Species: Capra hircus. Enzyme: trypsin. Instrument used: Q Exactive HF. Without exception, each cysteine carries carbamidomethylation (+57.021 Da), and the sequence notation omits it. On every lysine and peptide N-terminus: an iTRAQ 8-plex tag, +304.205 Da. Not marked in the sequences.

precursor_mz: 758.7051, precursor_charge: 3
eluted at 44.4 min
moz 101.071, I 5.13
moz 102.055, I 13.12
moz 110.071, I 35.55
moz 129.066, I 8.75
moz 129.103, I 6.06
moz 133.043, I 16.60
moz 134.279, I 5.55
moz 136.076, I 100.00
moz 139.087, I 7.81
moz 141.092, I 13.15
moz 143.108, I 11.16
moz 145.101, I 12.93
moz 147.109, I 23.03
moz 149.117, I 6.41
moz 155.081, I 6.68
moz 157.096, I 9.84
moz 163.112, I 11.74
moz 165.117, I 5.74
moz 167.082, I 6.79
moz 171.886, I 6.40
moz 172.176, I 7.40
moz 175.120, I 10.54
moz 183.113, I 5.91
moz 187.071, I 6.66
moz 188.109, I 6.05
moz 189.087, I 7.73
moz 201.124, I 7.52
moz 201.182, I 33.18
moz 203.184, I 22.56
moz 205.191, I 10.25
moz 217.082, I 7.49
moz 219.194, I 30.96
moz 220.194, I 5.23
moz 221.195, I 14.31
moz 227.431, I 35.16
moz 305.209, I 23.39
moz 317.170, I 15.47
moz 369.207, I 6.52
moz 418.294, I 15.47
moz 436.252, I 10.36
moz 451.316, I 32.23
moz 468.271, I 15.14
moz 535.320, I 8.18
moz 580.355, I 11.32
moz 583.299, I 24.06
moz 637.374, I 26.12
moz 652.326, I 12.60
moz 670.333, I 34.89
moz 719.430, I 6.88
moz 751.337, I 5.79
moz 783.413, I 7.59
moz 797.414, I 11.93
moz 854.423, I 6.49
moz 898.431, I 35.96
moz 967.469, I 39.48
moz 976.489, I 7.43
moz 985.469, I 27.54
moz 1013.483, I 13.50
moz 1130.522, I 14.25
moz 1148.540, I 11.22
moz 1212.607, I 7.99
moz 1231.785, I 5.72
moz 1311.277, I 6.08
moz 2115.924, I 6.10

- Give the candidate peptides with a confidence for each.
  #1 YDSIDSYLSECGEK (very strong, 99%)

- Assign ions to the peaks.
  * 102.055 = E immonium
* 133.043 = C(cam) immonium
* 136.076 = Y immonium
* 183.113 = SI-H2O internal
* 187.071 = GE internal
* 189.087 = SE-CO internal
* 201.124 = SI internal
* 217.082 = SE internal
* 305.209 = whole tag
* 451.316 = y1
* 468.271 = b1
* 580.355 = y2
* 583.299 = b2
* 637.374 = y3
* 652.326 = b3-H2O
* 670.333 = b3
* 783.413 = b4
* 797.414 = y4
* 898.431 = b5
* 967.469 = b6-H2O
* 985.469 = b6
* 1013.483 = y6
* 1130.522 = b7-H2O
* 1148.540 = b7